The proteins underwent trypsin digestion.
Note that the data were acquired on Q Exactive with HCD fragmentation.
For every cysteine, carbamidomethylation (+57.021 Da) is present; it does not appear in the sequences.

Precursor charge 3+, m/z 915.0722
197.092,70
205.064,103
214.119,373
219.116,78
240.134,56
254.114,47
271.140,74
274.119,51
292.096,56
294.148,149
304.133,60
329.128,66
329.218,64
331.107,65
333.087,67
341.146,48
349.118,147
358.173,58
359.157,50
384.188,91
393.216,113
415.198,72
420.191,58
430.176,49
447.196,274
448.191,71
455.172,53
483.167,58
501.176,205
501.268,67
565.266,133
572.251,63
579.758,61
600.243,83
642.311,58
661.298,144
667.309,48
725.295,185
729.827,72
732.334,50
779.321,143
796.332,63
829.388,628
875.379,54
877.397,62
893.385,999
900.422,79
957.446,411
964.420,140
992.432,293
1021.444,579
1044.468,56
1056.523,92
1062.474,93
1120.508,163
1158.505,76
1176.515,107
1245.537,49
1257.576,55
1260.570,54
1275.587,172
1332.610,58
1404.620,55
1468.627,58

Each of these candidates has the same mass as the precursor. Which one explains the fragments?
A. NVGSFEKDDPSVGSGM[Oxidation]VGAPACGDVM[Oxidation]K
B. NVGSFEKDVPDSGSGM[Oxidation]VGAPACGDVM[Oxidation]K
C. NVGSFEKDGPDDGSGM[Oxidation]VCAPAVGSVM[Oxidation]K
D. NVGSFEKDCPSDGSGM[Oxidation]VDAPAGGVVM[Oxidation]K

NVGSFEKDDPSVGSGM[Oxidation]VGAPACGDVM[Oxidation]K, option A. Per candidate, the matched b and y ions number 19 for A, 17 for B, 6 for C and 6 for D.

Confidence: 99%
Fragment annotation: b(2)-NH3 at 197.09, int GM[Oxidation] at 205.06, b(2) at 214.12, int APA at 240.13, b(3)-NH3 at 254.11, b(3) at 271.14, int SGM[Oxidation] at 292.10, y(2) at 294.15, int GM[Oxidation]V at 304.13, int PAC at 329.13, y(3)-CH4SO at 329.22, int CGD at 333.09, b(4)-NH3 at 341.15, int GSGM[Oxidation] at 349.12, b(4) at 358.17, int KDD at 359.16, y(3) at 393.22, y(8)-CH4SO^2+ at 415.20, y(8)^2+ at 447.20, int PACGD at 501.18, y(5)-CH4SO at 501.27, y(5) at 565.27, b(11)-H2O^2+ at 579.76, int PACGDV at 600.24, y(6)-CH4SO at 661.30, y(6) at 725.30, b(15)-H2O^2+ at 729.83, y(7)-CH4SO at 732.33, y(7) at 796.33, y(8)-CH4SO at 829.39, y(8)-H2O at 875.38, b(8) at 877.40, y(8) at 893.39, y(9)-CH4SO at 900.42, y(10)-CH4SO at 957.45, y(9) at 964.42, b(9) at 992.43, y(10) at 1021.44, y(11) at 1120.51, b(11)-H2O at 1158.51, b(11) at 1176.52, b(12)-H2O at 1257.58, y(13)-CH4SO at 1260.57, b(12) at 1275.59, b(13) at 1332.61, y(15)-CH4SO at 1404.62, y(15) at 1468.63